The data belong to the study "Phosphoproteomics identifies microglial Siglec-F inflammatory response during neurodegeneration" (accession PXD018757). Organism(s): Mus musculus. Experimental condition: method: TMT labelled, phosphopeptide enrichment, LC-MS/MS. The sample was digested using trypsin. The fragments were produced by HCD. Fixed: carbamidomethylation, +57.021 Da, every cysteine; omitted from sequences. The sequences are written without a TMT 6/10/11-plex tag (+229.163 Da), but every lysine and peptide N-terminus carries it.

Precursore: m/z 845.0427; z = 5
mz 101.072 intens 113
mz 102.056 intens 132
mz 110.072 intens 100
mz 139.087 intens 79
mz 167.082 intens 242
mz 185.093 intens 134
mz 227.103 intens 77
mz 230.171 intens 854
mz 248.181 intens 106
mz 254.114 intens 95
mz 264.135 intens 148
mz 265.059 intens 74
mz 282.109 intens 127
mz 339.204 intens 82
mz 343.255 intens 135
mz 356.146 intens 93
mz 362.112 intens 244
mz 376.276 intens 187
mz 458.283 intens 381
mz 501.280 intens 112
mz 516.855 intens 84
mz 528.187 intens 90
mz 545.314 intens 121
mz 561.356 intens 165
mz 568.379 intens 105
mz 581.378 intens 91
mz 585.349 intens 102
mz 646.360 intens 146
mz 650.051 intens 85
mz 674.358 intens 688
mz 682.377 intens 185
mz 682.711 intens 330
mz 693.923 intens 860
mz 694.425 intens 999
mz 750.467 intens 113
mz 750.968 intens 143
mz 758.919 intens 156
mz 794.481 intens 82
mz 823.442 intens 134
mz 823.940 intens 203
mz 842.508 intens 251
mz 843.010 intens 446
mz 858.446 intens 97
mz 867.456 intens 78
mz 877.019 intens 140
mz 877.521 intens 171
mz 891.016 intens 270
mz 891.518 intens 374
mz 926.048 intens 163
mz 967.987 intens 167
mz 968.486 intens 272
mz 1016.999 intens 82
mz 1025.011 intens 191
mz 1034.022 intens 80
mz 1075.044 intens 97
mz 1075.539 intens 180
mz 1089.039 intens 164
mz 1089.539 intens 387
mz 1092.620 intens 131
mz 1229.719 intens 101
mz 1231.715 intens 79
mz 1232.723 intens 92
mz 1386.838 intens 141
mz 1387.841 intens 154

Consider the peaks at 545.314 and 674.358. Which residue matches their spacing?
The separation is 129.044, consistent with glutamate (E) at residue mass 129.043.

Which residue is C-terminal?
The residue is lysine (K).

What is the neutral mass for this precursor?
Computed: 4220.177 Da. Method: (m/z − 1.00728) × 5.

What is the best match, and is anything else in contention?
LDSEPSETAKESSDNQPPS(ph)PSLPEELKGQK [firm, 98%]

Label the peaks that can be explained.
101.072 immonium Q | 102.056 immonium E | 230.171 intact tag | 343.255 b1 | 356.146 int(PEE) | 362.112 int(PPS(ph)) | 376.276 y1 | 458.283 b2 | 545.314 b3 | 561.356 y3 | 646.360 a4 | 674.358 b4 | 682.377 y14+++ | 682.711 y14+++ isotope | 693.923 y8++ | 694.425 y8++ isotope | 750.467 y9++ | 750.968 y9++ isotope | 758.919 b10++ | 823.442 b11++ | 823.940 b11++ isotope | 842.508 y11++ | 843.010 y11++ isotope | 858.446 b6 | 877.019 y12-H3PO4++ | 877.521 y12-H3PO4++ isotope | 967.987 b14++ | 968.486 b14++ isotope | 1025.011 b15++ | 1089.039 b16++ | 1089.539 b16++ isotope | 1386.838 y8 | 1387.841 y8 isotope